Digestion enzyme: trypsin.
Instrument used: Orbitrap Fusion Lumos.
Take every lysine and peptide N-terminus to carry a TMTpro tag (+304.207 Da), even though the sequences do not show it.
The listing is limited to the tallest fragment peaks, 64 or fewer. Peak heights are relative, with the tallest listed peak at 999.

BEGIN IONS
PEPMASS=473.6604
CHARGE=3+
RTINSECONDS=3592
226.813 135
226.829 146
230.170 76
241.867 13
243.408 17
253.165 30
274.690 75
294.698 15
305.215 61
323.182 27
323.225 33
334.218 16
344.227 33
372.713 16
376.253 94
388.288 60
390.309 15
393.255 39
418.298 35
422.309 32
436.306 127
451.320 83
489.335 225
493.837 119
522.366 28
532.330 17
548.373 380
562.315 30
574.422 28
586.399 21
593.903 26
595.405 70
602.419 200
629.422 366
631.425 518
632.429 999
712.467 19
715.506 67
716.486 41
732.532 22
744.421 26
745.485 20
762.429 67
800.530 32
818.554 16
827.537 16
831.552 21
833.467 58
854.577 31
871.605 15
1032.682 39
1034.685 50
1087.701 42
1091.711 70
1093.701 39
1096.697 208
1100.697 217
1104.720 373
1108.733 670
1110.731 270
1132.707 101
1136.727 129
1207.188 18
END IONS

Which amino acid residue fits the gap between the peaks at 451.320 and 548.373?
Gap of 97.053 observed, consistent with residue mass 97.053 for proline (P).

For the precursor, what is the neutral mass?
Mass (neutral) 1417.959 Da, computed as (m/z − 1.00728) × 3.

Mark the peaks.
451.320 -> y1 | 548.373 -> y2 | 274.690 -> y2 2+ | 522.366 -> y6 2+ | 376.253 -> b1 | 489.335 -> b2 | 602.419 -> b3 | 715.506 -> b4 | 871.605 -> b5 | 436.306 -> b5 2+ | 344.227 -> y3-NH3 2+ | 800.530 -> y4-NH3 | 854.577 -> b5-NH3 | 574.422 -> a3 | 305.215 -> whole tag

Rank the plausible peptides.
ALILRPK
Chance of being right: 0.99